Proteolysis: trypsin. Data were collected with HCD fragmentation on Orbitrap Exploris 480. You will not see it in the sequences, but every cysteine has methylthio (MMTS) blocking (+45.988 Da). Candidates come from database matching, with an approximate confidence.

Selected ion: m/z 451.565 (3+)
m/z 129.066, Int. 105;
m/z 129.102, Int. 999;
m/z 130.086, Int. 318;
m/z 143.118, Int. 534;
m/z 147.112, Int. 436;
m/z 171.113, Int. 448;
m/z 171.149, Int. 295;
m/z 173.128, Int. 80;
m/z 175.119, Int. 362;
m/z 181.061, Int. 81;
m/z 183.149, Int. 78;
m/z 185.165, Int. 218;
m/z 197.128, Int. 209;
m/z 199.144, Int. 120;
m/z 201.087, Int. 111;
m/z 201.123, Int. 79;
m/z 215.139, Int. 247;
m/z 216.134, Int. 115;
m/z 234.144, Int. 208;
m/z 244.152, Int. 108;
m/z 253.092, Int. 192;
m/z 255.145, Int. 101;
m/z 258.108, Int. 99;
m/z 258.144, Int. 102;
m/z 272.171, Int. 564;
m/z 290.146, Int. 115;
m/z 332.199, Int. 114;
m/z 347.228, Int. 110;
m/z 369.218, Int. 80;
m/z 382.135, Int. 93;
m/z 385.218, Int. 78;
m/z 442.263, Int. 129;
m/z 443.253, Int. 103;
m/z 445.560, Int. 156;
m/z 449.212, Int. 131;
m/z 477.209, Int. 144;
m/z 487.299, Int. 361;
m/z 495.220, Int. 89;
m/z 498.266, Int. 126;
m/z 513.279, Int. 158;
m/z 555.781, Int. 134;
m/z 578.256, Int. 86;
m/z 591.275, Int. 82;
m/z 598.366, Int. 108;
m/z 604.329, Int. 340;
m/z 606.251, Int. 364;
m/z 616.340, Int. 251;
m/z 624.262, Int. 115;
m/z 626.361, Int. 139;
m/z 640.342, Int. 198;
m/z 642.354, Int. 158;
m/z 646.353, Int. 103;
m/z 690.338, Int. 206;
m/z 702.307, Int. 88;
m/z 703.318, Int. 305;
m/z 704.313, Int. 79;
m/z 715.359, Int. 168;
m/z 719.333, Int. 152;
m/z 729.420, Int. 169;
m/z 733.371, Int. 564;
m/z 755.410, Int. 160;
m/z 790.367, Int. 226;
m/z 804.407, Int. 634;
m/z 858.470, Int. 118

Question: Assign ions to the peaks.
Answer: 175.119: y(1), 272.171: y(2), 487.299: y(4), 244.152: y(4)^2, 616.340: y(5), 729.420: y(6), 858.470: y(7), 498.266: y(8)^2, 555.781: y(9)^2, 495.220: b(4), 624.262: b(5), 477.209: b(8)^2, 255.145: y(2)-17, 606.251: b(5)-18, 719.333: b(6)-18, 215.139: a(2), 445.560: parent-18^3, 382.135: internal DHE

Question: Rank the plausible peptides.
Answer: ELDHEIESKPR
ID confidence: confident, 99%